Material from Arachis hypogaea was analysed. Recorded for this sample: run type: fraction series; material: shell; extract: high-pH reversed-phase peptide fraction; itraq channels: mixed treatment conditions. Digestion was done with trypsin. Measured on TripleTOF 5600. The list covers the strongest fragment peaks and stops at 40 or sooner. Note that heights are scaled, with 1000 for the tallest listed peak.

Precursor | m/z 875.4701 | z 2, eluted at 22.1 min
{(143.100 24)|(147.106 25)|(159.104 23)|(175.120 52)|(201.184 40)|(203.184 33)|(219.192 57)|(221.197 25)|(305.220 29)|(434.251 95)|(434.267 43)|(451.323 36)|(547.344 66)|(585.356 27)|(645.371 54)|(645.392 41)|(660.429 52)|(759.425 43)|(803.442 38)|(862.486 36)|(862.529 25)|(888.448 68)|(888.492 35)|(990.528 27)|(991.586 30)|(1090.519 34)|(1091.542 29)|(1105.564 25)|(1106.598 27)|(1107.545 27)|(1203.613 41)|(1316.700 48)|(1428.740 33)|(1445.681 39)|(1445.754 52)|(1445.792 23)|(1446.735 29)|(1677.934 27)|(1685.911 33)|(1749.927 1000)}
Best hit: [+304.2054]-ELLSDENPPLYR
Match confidence: 99%
Mass error: +0.3 ppm; Intensity explained: 25%; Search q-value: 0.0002; Protein match: Fe2OG dioxygenase domain-containing protein (Ahy_A05g022030, A0A445CZE5); Organism: Arachis hypogaea; Observed mass: 1748.926 Da; Stretches of unproven order: S4-D5, P8-Y11
Ions assigned:
  434.25 b1
  888.45 y7
  547.34 b2
  645.37 y5
  660.43 b3
  175.12 y1
  1316.70 y11
  759.43 y6
  1203.61 y10
  862.49 b5
  1090.52 y9
  1105.56 b7